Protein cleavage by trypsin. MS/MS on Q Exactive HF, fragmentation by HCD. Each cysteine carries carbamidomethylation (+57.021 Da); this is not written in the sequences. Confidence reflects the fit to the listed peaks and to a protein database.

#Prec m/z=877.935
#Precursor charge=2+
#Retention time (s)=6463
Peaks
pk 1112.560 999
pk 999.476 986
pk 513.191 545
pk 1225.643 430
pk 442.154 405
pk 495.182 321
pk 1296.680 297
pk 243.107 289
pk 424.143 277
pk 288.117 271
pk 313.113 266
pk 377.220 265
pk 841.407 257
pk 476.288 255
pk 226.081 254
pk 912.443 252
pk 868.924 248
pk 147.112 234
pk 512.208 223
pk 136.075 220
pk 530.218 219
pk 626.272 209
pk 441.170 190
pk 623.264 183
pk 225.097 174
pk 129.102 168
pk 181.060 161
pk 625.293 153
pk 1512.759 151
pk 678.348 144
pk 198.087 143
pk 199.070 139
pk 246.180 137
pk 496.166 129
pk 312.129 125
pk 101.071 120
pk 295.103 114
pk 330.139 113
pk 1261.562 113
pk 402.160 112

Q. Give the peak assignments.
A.
mz,ion
147.112,y1 +K
246.180,y2 +V
377.220,y3 +M
476.288,y4 +V
678.348,y6 +SD
841.407,y7 +Y
912.443,y8 +A
999.476,y9 +S
1112.560,y10 +I
1225.643,y11 +I
1296.680,y12 +A
1512.759,y14 +SE
243.107,b2 +QN
330.139,b3 +S
530.218,b5 +EA
129.102,y1-H2O
225.097,b2-H2O
226.081,b2-NH3
312.129,b3-H2O
313.113,b3-NH3
441.170,b4-H2O
442.154,b4-NH3
512.208,b5-H2O
513.191,b5-NH3
625.293,b6-H2O
626.272,b6-NH3
1261.562,b12-H2O
101.071,a1
868.924,prec-H2O++
288.117,int SEA
402.160,int NSEA
136.075,Y immonium

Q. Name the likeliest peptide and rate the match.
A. QNSEAIISAYSDVMVK
Estimated confidence: 0.99